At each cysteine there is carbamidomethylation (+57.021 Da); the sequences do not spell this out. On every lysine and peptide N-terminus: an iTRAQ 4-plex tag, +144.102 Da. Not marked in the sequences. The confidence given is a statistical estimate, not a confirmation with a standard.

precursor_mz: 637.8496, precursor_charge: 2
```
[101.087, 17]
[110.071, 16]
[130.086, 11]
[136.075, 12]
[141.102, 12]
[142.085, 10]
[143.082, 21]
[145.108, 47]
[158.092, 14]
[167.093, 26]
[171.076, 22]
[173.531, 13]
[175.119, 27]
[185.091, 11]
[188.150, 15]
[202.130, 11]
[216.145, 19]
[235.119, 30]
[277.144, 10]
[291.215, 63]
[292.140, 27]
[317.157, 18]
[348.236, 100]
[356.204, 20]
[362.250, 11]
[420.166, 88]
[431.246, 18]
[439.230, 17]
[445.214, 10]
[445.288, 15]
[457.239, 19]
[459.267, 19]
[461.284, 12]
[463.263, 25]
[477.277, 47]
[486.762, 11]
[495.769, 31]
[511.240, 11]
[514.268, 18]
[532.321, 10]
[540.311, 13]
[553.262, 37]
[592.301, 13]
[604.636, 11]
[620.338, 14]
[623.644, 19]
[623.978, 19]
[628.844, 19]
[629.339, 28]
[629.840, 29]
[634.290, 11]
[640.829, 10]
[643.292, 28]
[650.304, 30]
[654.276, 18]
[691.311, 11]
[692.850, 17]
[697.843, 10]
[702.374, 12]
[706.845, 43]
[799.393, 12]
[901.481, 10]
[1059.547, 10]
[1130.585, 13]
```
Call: AASGTQNNVLR
ID confidence: 0.90
Runners-up: none close
Monoisotopic mass: 1273.6860 Da; Bond coverage: 3 of 10; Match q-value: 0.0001; From protein: Complement component C7 (C7, P10643); Position in protein: 362-372; Taxon: Homo sapiens; Measured neutral mass: 1273.685 Da
Peak assignments:
  175.119 y1
  901.481 y8
  1059.547 y10
  216.145 b1
  158.092 y1-NH3
  356.204 b3-H2O
  514.268 b5-H2O
  188.150 a1
  628.844 p-H2O++
  629.339 p-NH3++
  145.108 whole tag
  629.840 p-NH3++ 13C

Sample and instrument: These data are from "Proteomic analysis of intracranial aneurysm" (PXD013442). The sample analysed here came from Homo sapiens. The sample: material: brain vessel tissue; groups in itraq mix: control and three intracranial aneurysm subgroups (pooled). Proteolysis: trypsin. Mass spectrometer: LTQ Orbitrap. Fragmentation method: HCD.